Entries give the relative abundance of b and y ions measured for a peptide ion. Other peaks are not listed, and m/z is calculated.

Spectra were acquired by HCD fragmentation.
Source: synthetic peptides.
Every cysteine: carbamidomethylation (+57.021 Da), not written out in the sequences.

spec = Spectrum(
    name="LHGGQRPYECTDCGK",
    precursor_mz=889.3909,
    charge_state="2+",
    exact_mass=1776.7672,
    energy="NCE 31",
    peaks=[(147.113, 10, "y_1"), (204.134, 24, "y_2"), (251.150, 86, "b_2"), (308.172, 14, "b_3"), (364.165, 100, "y_3"), (479.192, 19, "y_4"), (493.252, 8, "b_5"), (580.240, 10, "y_5"), (649.353, 26, "b_6"), (707.812, 16, "b_12^2+"), (735.809, 5, "y_12^2+"), (740.270, 19, "y_6"), (764.319, 48, "y_13^2+"), (787.827, 13, "b_13^2+"), (816.338, 19, "b_14^2+"), (832.849, 62, "y_14^2+"), (869.313, 7, "y_7"), (909.469, 10, "b_8"), (1038.512, 17, "b_9"), (1129.429, 18, "y_9"), (1198.542, 6, "b_10"), (1285.530, 7, "y_10"), (1299.590, 8, "b_11"), (1414.617, 65, "b_12"), (1470.610, 7, "y_12"), (1527.631, 47, "y_13"), (1631.669, 6, "b_14")]
)

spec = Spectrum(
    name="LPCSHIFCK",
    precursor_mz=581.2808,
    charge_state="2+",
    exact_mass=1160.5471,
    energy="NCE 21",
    peaks=[(147.113, 3, "y_1"), (211.144, 6, "b_2"), (307.143, 6, "y_2"), (371.175, 5, "b_3"), (454.212, 10, "y_3"), (458.207, 1, "b_4"), (476.212, 20, "y_7^2+"), (508.228, 3, "b_8^2+"), (524.739, 100, "y_8^2+"), (567.296, 4, "y_4"), (595.266, 3, "b_5"), (704.355, 3, "y_5"), (708.350, 8, "b_6"), (791.387, 8, "y_6"), (855.418, 6, "b_7"), (951.418, 14, "y_7"), (1015.449, 5, "b_8"), (1048.470, 4, "y_8")]
)

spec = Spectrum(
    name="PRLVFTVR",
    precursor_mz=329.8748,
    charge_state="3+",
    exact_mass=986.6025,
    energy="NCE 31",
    peaks=[(127.584, 3, "b_2^2+"), (175.119, 57, "y_1"), (184.126, 9, "b_3^2+"), (233.660, 3, "b_4^2+"), (254.161, 89, "b_2"), (261.655, 2, "y_4^2+"), (274.187, 37, "y_2"), (367.245, 63, "b_3"), (375.235, 100, "y_3"), (445.782, 7, "y_7^2+"), (466.314, 67, "b_4"), (522.303, 57, "y_4"), (613.382, 7, "b_5"), (621.372, 3, "y_5")]
)

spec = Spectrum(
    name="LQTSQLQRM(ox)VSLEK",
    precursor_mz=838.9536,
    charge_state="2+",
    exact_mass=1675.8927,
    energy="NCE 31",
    peaks=[(147.113, 100, "y_1"), (242.150, 95, "b_2"), (276.155, 89, "y_2"), (343.198, 21, "b_3"), (389.239, 54, "y_3"), (476.271, 100, "y_4"), (551.787, 16, "b_9^2+"), (644.838, 16, "b_11^2+"), (667.858, 16, "y_11^2+"), (718.382, 41, "y_12^2+"), (782.412, 21, "y_13^2+"), (1006.535, 18, "y_8"), (1201.636, 57, "b_10"), (1288.668, 18, "b_11"), (1334.710, 14, "y_11"), (1401.752, 48, "b_12"), (1530.794, 23, "b_13")]
)

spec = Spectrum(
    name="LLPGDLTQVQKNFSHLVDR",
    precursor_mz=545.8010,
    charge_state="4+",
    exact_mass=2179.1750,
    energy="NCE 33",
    peaks=[(175.119, 41, "y_1"), (227.175, 42, "b_2"), (290.146, 10, "y_2"), (320.182, 19, "y_5^2+"), (363.698, 6, "y_6^2+"), (389.214, 40, "y_3"), (437.233, 6, "y_7^2+"), (448.246, 2, "y_11^3+"), (494.254, 15, "y_8^2+"), (502.298, 53, "y_4"), (524.615, 14, "y_13^3+"), (558.301, 31, "y_9^2+"), (562.309, 11, "y_14^3+"), (600.651, 14, "y_15^3+"), (619.659, 49, "y_16^3+"), (622.331, 22, "y_10^2+"), (639.357, 33, "y_5"), (652.010, 100, "y_17^3+"), (671.865, 36, "y_11^2+"), (726.389, 32, "y_6"), (735.894, 16, "y_12^2+"), (786.418, 42, "y_13^2+"), (842.960, 12, "y_14^2+"), (873.458, 23, "y_7"), (900.474, 9, "y_15^2+"), (928.984, 31, "y_16^2+"), (987.501, 32, "y_8"), (1115.596, 14, "y_9"), (1243.654, 10, "y_10"), (1342.723, 4, "y_11")]
)

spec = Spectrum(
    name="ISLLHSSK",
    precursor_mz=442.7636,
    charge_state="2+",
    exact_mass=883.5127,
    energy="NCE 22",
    peaks=[(147.113, 5, "y_1"), (201.123, 34, "b_2"), (234.145, 3, "y_2"), (314.207, 8, "b_3"), (321.177, 11, "y_3"), (342.706, 29, "y_6^2+"), (386.222, 49, "y_7^2+"), (427.292, 3, "b_4"), (458.236, 24, "y_4"), (564.350, 6, "b_5"), (571.320, 34, "y_5"), (651.382, 2, "b_6"), (684.404, 68, "y_6"), (738.414, 2, "b_7"), (771.436, 100, "y_7")]
)

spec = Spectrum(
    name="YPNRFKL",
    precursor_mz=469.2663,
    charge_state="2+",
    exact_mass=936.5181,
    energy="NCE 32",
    peaks=[(132.102, 8, "y_1"), (260.197, 3, "y_2"), (261.123, 4, "b_2"), (387.735, 100, "y_6^2+"), (403.719, 6, "b_6^2+"), (531.267, 6, "b_4"), (563.366, 6, "y_4"), (677.409, 42, "y_5"), (774.462, 93, "y_6"), (806.431, 7, "b_6")]
)

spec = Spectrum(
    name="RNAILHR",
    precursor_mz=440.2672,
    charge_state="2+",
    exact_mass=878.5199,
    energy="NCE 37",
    peaks=[(175.119, 100, "y_1"), (425.262, 10, "y_3"), (455.272, 16, "b_4"), (538.346, 10, "y_4"), (568.357, 34, "b_5"), (609.383, 9, "y_5"), (705.415, 19, "b_6"), (723.426, 27, "y_6")]
)

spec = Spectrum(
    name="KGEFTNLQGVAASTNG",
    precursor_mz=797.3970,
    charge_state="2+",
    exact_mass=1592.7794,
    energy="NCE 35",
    peaks=[(186.124, 5, "b_2"), (190.082, 65, "y_2"), (291.130, 28, "y_3"), (315.166, 11, "b_3"), (378.162, 18, "y_4"), (459.738, 10, "b_8^2+"), (462.235, 14, "b_4"), (488.248, 68, "b_9^2+"), (520.236, 6, "y_6"), (537.783, 15, "b_10^2+"), (563.282, 11, "b_5"), (573.301, 7, "b_11^2+"), (676.326, 4, "y_8"), (677.325, 34, "b_6"), (790.409, 36, "b_7"), (917.469, 8, "y_10"), (918.468, 43, "b_8"), (975.489, 100, "b_9"), (1074.558, 48, "b_10"), (1145.595, 24, "b_11"), (1216.632, 16, "b_12")]
)

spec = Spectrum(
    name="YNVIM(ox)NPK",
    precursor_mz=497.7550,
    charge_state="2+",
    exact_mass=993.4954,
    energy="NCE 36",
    peaks=[(147.113, 8, "y_1"), (244.166, 74, "y_2"), (278.114, 100, "b_2"), (309.668, 1, "y_5^2+"), (358.208, 38, "y_3"), (377.182, 7, "b_3"), (505.244, 64, "y_4"), (618.328, 61, "y_5"), (717.396, 35, "y_6"), (831.439, 17, "y_7")]
)

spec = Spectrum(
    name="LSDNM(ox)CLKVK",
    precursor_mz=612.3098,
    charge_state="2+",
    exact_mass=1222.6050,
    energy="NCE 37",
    peaks=[(147.113, 100, "y_1"), (201.123, 40, "b_2"), (246.181, 78, "y_2"), (316.150, 6, "b_3"), (374.276, 52, "y_3"), (397.717, 7, "y_6^2+"), (430.193, 4, "b_4"), (454.738, 31, "y_7^2+"), (487.360, 22, "y_4"), (512.252, 15, "y_8^2+"), (555.768, 33, "y_9^2+"), (577.229, 7, "b_5"), (647.391, 49, "y_5"), (737.259, 11, "b_6"), (794.426, 23, "y_6"), (908.469, 18, "y_7"), (1023.496, 22, "y_8"), (1110.528, 35, "y_9")]
)

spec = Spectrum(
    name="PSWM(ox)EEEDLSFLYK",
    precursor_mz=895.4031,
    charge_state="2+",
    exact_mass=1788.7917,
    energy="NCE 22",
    peaks=[(147.113, 22, "y_1"), (185.092, 5, "b_2"), (310.176, 40, "y_2"), (371.171, 12, "b_3"), (423.260, 25, "y_3"), (518.207, 25, "b_4"), (570.329, 22, "y_4"), (647.249, 18, "b_5"), (657.361, 24, "y_5"), (770.445, 28, "y_6"), (776.292, 19, "b_6"), (803.361, 100, "y_12^2+"), (846.877, 15, "y_13^2+"), (885.472, 26, "y_7"), (905.335, 13, "b_7"), (1014.514, 19, "y_8"), (1020.362, 31, "b_8"), (1133.446, 16, "b_9"), (1143.557, 29, "y_9"), (1220.478, 11, "b_10"), (1272.599, 27, "y_10"), (1367.546, 4, "b_11"), (1419.635, 18, "y_11"), (1480.630, 12, "b_12"), (1643.693, 3, "b_13")]
)

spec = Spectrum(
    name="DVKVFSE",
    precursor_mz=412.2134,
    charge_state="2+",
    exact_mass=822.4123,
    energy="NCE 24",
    peaks=[(148.060, 32, "y_1"), (215.103, 30, "b_2"), (235.092, 30, "y_2"), (338.687, 4, "b_6^2+"), (343.198, 3, "b_3"), (354.700, 3, "y_6^2+"), (382.161, 5, "y_3"), (442.266, 11, "b_4"), (481.229, 3, "y_4"), (589.334, 26, "b_5"), (609.324, 100, "y_5"), (676.366, 20, "b_6")]
)